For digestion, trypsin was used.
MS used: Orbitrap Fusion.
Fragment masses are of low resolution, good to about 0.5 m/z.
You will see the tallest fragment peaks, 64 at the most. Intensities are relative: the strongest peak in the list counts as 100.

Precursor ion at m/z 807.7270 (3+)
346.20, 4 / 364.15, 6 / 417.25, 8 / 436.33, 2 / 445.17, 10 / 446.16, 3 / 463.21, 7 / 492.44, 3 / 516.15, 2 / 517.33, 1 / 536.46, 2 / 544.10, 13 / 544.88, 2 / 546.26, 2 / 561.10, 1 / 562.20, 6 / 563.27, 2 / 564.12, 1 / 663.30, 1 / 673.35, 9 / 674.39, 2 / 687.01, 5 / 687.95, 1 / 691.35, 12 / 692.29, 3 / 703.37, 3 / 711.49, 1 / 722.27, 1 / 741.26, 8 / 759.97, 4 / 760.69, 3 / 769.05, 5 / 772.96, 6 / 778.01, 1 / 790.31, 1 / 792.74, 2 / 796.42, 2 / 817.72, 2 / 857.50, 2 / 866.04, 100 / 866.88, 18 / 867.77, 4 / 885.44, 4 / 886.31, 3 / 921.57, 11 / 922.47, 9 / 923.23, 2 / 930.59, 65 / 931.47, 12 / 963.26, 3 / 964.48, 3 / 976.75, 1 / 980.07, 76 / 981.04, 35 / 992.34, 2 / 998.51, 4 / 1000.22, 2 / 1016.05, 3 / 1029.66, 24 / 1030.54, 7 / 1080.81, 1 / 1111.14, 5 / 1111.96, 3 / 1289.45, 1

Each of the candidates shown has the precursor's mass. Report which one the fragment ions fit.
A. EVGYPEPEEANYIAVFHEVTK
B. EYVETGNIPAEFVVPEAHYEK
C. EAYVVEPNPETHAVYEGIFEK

C, namely EAYVVEPNPETHAVYEGIFEK. How many b and y ions match? 4 for A, 3 for B and 18 for C.

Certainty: 99%
Peaks accounted for: b3 (364.15), b4-H2O (445.17), b4-H2O iso1 (446.16), b4 (463.21), b5-H2O (544.10), b5 (562.20), b5 iso1 (563.27), b6-H2O (673.35), b6-H2O iso1 (674.39), b6 (691.35), b6 iso1 (692.29), b14++ (769.05), y15++ (866.04), y16-H2O++ (921.57), y16++ (930.59), y17++ (980.07), b18++ (1000.22), y18++ (1029.66), y19++ (1111.14)